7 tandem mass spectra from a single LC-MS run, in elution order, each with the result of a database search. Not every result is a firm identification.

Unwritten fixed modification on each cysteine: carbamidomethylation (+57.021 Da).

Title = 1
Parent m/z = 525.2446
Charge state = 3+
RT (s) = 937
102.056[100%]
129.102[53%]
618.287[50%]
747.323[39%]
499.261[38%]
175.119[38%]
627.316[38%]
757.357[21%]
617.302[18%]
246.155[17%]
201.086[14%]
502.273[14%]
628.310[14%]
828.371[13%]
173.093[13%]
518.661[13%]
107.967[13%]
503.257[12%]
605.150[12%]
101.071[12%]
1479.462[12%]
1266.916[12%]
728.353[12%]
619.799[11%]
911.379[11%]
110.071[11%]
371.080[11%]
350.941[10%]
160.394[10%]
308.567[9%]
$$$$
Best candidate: ARAEAQEAEDQQ(deam)AR
Confidence: weak, 45%
Alternatives: ARAEAQ(deam)EAEDQQAR (very weak, 30%); ARAEAQEAEDQ(deam)QAR (very weak, 25%)
Organism: Mus musculus
Peaks accounted for under the best match: y1 +R 175.12; y2 +A 246.16; y4 +QQ(deam) 503.26; y5 +D 618.29; y6 +E 747.32; b5 499.26; b6 +Q 627.32; immonium Q 101.07; immonium E 102.06

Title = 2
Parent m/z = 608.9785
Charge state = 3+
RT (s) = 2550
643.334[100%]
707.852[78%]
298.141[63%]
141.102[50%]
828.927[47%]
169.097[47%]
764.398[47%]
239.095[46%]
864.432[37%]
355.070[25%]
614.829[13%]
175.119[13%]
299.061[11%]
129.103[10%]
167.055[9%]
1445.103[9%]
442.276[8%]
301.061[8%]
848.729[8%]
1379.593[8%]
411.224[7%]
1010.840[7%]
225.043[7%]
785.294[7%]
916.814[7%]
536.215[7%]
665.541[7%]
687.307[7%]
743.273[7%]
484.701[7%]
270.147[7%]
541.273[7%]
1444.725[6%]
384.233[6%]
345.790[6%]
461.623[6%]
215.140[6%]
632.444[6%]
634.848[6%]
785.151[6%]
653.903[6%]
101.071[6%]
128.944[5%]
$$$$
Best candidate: PAELEGGSASEGAARPVAR
Confidence: strong, 90%
PTMs: none
Molecular formula: C75H125N25O28
Precursor mass error: +0.6 ppm
Matched intensity: 66%
Organism: Mus musculus
Peaks accounted for: y1 +R 175.12; y4 +PVA 442.28; y13^2 614.83; y14^2 +G 643.33; y15^2 +E 707.85; y16^2 +L 764.40; y17^2 +E 828.93; y18^2 +A 864.43; b2 +PA 169.10; b3 +E 298.14; b4 +L 411.22; a2 141.10; a3 270.15

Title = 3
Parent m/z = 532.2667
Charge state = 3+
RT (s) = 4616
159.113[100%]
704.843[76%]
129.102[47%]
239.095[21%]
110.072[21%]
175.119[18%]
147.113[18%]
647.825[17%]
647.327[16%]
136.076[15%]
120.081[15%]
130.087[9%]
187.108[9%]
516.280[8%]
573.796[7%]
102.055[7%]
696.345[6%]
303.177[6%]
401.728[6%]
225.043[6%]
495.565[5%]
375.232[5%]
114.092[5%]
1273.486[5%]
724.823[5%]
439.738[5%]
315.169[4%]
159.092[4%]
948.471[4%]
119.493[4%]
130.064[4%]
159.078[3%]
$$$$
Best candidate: SVDFN(deam)RGTDNITVR
Confidence: strong, 85%
Alternatives: SVDFNRGTDN(deam)ITVR (very weak, 5%)
PTMs: deamidation on N5
Molecular formula: C66H107N21O25
Precursor mass error: +2.2 ppm
Matched intensity: 59%
Organism: Mus musculus
Peaks accounted for under the best match: y1 +R 175.12; y3 +TV 375.23; y9^2 516.28; y10^2 +N(deam) 573.80; y11^2 +F 647.33; y12^2 +D 704.84; b2 +SV 187.11; y12-17^2 696.35; a2 159.11; int(GT) 159.08; immonium F 120.08; y11^2 iso1 647.83

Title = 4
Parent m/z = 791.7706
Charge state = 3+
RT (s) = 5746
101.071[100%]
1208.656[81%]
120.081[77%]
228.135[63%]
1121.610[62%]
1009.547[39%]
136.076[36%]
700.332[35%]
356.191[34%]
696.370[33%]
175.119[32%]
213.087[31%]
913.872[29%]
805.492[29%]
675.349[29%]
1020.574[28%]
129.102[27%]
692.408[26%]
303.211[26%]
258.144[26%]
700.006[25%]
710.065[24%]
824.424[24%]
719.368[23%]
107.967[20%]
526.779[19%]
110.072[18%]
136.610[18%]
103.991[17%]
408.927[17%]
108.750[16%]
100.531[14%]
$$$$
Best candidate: LNQPKDQVQISTGSALFIEKR at M+1
Confidence: strong, 85%
Alternatives: LNQPKDQVQ(deam)ISTGSALFIEKR (very weak, 10%)
PTMs: none
Molecular formula: C104H174N30O33
Matched intensity: 59%
Organism: Mus musculus
Peaks accounted for under the best match: y1 +R 175.12; y2 +K 303.21; y5 +FIE 692.41; y6 +L 805.49; y9 +GSA 1020.57; y10 +T 1121.61; y11 +S 1208.66; b2 +LN 228.14; b3 +Q 356.19; b6 +PKD 696.37; b7 +Q 824.42; int(EK) 258.14; immonium Q 101.07; immonium F 120.08

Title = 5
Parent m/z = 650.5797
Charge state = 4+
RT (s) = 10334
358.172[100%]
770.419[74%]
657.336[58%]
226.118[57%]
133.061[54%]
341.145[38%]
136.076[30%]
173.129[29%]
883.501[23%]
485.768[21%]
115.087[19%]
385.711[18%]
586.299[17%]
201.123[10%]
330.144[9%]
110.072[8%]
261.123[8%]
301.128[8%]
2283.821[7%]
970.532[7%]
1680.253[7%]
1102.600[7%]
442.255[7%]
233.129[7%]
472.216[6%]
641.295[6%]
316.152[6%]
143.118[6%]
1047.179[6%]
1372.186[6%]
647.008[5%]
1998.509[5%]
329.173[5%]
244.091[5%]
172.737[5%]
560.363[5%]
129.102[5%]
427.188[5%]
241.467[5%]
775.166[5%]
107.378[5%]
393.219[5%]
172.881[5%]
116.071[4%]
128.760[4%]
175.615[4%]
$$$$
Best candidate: HYTIAALLSPYSYSTTAVVSNPQN at M+2
Confidence: strong, 90%
PTMs: none
Molecular formula: C117H177N29O38
Matched intensity: 80%
Organism: Mus musculus
Peaks accounted for: y1 +N 133.06; y2 +Q 261.12; y3 +P 358.17; y4 +N 472.22; b2 +HY 301.13; b5 +TIA 586.30; b6 +A 657.34; b6^2 329.17; b7 +L 770.42; b7^2 385.71; b8 +L 883.50; b8^2 442.26; b9 +S 970.53; b9^2 485.77; y2-17 244.09; y3-17 341.15; y6-17 641.30; int(LS-28) 173.13; int(LS) 201.12; int(PQ) 226.12; immonium H 110.07; immonium Y 136.08

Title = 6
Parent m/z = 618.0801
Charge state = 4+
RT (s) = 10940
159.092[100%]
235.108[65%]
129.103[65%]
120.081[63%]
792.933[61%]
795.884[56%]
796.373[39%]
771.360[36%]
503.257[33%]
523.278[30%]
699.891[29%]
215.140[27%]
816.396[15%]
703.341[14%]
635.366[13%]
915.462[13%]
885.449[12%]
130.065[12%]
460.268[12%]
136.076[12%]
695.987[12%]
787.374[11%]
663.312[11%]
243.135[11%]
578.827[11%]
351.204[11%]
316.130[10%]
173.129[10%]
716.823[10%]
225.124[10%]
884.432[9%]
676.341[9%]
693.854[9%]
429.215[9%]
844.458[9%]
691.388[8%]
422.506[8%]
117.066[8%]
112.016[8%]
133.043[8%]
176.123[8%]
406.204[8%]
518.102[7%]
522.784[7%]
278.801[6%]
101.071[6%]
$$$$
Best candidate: NNGKEDLIWEILKVAQEHFGK at M+1
Confidence: strong, 90%
PTMs: none
Molecular formula: C112H174N30O33
Matched intensity: 48%
Organism: Mus musculus
Peaks accounted for: y3 +FGK 351.20; y7 816.40; y8 +V 915.46; y10^2 +LK 578.83; y11^2 +I 635.37; y12^2 +E 699.89; y13^2 +W 792.93; b7 771.36; b8 +I 884.43; y1-18 129.10; y12-17^2 691.39; int(IWE) 429.22; immonium Q 101.07; immonium F 120.08; immonium W 159.09

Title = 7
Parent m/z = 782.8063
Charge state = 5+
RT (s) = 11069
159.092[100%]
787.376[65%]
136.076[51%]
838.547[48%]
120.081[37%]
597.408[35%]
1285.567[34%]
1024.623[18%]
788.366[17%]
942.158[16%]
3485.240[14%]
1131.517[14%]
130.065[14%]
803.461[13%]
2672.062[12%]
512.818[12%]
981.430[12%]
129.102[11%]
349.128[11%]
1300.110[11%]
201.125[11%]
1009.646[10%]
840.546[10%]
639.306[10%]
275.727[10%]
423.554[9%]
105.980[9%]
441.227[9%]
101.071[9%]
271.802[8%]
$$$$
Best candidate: RILTILQWLSLPDNERPSVYAFYSEQPDFSGHK at M+3
Confidence: weak, 60%
Peaks accounted for: y7 787.38; y10 +SEQ 1131.52; y22^2 1285.57; b5 597.41; b7 +LQ 838.55; b8 +W 1024.62; b8^2 512.82; y1-18 129.10; int(LS) 201.13; immonium Q 101.07; immonium F 120.08; immonium Y 136.08; immonium W 159.09

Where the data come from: This sample is of Mus musculus origin. The study explores proteome changes in the cerebrospinal fluid of APPPS1 transgenic mice, a model of β-amyloidosis, across age and disease. The aim is to relate cerebrospinal fluid protein changes to disease-state microglia signatures. The peptides result from digestion with trypsin. Instrument used: Q Exactive. Fragmentation used: HCD.